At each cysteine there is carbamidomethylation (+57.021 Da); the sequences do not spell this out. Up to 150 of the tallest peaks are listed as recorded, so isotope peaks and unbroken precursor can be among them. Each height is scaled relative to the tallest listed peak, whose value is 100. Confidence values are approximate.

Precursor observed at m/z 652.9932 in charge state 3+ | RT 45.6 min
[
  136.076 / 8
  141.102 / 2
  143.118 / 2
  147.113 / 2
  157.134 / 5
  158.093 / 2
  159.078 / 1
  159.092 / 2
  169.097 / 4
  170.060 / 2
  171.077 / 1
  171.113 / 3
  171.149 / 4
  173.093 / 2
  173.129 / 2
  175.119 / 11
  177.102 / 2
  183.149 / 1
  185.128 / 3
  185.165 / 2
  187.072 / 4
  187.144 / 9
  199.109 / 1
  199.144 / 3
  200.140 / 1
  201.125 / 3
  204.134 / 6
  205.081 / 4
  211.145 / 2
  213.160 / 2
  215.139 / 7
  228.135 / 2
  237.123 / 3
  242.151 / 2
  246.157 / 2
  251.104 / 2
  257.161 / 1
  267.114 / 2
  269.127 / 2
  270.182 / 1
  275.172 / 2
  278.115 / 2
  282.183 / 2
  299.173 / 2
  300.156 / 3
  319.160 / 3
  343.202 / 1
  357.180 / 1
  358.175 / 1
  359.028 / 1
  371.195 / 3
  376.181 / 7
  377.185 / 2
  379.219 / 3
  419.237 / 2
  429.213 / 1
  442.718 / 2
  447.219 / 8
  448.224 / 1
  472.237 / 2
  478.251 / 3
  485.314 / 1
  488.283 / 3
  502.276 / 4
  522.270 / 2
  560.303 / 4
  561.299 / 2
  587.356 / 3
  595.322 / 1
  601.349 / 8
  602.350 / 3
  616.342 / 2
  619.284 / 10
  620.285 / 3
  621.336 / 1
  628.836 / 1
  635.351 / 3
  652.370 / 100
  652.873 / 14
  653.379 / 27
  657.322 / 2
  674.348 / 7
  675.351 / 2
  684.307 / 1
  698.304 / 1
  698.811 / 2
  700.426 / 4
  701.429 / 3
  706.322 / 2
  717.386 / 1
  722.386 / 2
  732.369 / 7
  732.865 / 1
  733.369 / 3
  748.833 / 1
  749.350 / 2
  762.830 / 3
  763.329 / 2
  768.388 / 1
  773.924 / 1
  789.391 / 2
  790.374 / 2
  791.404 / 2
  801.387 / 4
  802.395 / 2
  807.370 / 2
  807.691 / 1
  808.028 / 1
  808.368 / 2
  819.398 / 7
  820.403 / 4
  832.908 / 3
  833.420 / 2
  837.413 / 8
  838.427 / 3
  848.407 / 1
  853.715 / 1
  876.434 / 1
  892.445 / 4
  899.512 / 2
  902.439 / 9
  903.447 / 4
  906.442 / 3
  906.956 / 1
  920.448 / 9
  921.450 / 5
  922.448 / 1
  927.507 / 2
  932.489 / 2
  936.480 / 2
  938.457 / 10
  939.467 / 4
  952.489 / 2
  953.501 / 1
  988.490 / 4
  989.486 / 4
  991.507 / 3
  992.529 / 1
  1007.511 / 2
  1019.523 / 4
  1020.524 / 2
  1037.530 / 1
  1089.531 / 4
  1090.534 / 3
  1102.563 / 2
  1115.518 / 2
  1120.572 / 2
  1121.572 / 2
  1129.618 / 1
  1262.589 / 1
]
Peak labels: 147.113 y1+ +K | 204.134 y2+ +G | 319.160 y3+ +N[Deamidated] | 376.181 y4+ +G | 447.219 y5+ +A | 560.303 y6+ +L | 674.348 y7+ +N | 837.413 y8+ +Y | 938.457 y9+ +T | 1037.530 y10+ +V | 619.284 b5+ | 732.369 b6+ +I | 819.398 b7+ +S | 920.448 b8+ +T | 1019.523 b9+ +V | 1120.572 b10+ +T | 791.404 b14++ | 657.322 y7-NH3+ | 269.127 b2-NH3+ | 472.237 b4-H2O+ | 358.175 b6-NH3++ | 801.387 b7-H2O+ | 902.439 b8-H2O+ | 1102.563 b10-H2O+ | 242.151 internal LAG | 299.173 internal NLA | 300.156 internal GEI | 357.180 internal LAGN[Deamidated] | 136.076 imm. Y | 377.185 y4+ isotope | 448.224 y5+ isotope | 620.285 b5+ isotope | 675.351 y7+ isotope | 733.369 b6+ isotope | 802.395 b7-H2O+ isotope | 820.403 b7+ isotope | 903.447 b8-H2O+ isotope | 921.450 b8+ isotope | 922.448 b8+ 2nd isotope | 939.467 y9+ isotope | 1020.524 b9+ isotope | 1121.572 b10+ isotope
Suggested sequence: ERFGEISTVTYNLAGN[Deamidated]GK (prob. 98%)
Modified residues: deamidation on N16; Calculated mass: 1955.9589 Da; Order taken from the database: E1-E5

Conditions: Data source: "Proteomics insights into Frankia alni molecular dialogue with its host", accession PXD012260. Source organism: Frankia alni ACN14a. Conditions of this sample: strain: ACN14a. Digestion protease: trypsin. The mass spectrometer was Q Exactive.